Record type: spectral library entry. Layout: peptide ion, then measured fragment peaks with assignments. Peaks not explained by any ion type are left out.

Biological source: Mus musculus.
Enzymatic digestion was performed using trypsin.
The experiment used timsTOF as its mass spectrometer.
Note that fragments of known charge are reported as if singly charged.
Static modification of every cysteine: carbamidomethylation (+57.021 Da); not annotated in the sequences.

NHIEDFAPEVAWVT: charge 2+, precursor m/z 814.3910
120.081 31 imm. F
143.118 6 int(VA-CO)
159.092 100 imm. W
169.097 5 int(AP)
171.113 5 int(VA)
199.108 8 int(PE-CO)
201.123 14 y2-H2O+
219.134 8 y2+
227.103 27 int(PE)
229.118 12 int(EV)
252.110 12 b2+
258.125 9 int(AW)
258.162 10 int(WV-CO)
286.158 6 int(WV)
326.171 13 int(PEV)
365.192 6 b3+
397.207 5 int(APEV)
462.714 4 b8++
494.236 4 b4+
609.260 6 b5+
756.332 14 b6+
799.377 4 a7+
809.360 4 b7-H2O+
810.345 5 b7-NH3+
827.367 65 b7+
1053.464 47 b9+
1124.539 5 a10+
1152.532 21 b10+
1223.570 46 b11+
1409.650 5 b12+
Confidence in the match: almost certain

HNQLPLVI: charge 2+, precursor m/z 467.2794
70.066 40 imm. P
72.082 76 imm. V
84.045 3 imm. Q-NH3
86.097 100 imm. L/I
87.056 6 imm. N
101.072 3 imm. Q
110.072 17 imm. H
132.102 19 y1+
183.149 2 int(LP-CO)
211.144 4 int(LP)
231.171 5 y2+
247.130 4 b4++
252.109 5 b2+
295.657 4 b5++
380.168 9 b3+
465.260 2 a4+
493.253 32 b4+
675.395 4 a6+
703.390 14 b6+
Confidence in the match: highly likely

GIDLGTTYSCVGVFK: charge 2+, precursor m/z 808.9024
120.081 17 imm. F
129.103 43 y1-H2O+
130.086 4 y1-NH3+
136.076 11 imm. Y
143.118 55 a2+
147.113 12 y1+
171.113 42 b2+
201.124 29 int(ID-CO)
229.119 13 int(ID)
272.161 9 int(LGT)
276.171 4 y2-H2O+
286.140 100 b3+
294.182 24 y2+
371.231 6 a4+
393.250 4 y3+
399.224 4 b4+
450.271 26 y4+
549.342 9 y5+
709.370 8 y6+
796.401 27 y7+
959.467 30 y8+
1060.514 27 y9+
1161.564 22 y10+
1200.572 18 y11-H2O+
1218.583 55 y11+
1331.671 5 y12+
1446.691 5 y13+
Confidence in the match: almost certain